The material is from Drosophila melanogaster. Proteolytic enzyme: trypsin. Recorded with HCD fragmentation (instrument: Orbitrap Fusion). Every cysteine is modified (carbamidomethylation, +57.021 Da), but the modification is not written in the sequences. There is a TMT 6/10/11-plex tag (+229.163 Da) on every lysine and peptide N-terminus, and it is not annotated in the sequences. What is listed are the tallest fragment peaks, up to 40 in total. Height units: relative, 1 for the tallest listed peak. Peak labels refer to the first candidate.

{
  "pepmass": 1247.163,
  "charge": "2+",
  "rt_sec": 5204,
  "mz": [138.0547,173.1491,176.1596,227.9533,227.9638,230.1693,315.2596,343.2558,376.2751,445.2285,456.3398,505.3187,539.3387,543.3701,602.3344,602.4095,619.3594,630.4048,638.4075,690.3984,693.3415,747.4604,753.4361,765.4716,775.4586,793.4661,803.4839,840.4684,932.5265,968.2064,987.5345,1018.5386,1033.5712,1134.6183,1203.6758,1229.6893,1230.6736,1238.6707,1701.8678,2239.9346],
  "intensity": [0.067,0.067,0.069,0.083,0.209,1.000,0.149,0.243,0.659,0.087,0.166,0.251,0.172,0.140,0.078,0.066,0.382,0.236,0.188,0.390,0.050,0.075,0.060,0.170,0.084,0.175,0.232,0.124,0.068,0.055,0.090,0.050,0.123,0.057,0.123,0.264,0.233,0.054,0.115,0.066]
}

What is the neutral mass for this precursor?
It comes to 2492.311 Da, via (m/z − 1.00728) × 2.

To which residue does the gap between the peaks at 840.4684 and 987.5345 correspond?
The peaks are 147.0661 apart, matching phenylalanine (F) with residue mass 147.0684.

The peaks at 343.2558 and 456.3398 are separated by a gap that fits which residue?
The residue mass of leucine or isoleucine (L/I) is 113.0841, which matches the gap of 113.0840.

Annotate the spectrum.
376.28 y1
539.34 y2
638.41 y3
753.44 y4
840.47 y5
987.53 y6
343.26 b1
456.34 b2
543.37 b3
630.40 b4
793.47 b5
775.46 b5-H2O
315.26 a1
602.41 a4
765.47 a5
230.17 tag ion

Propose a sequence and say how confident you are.
LISSYPSTEEGIFSDVYK, high

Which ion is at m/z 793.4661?
It is b5 at m/z 793.4661: the first 5 residues (LISSY), charge 1+.

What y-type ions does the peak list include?
y1, y2, y3, y4, y5 and y6.

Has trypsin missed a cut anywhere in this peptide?
None.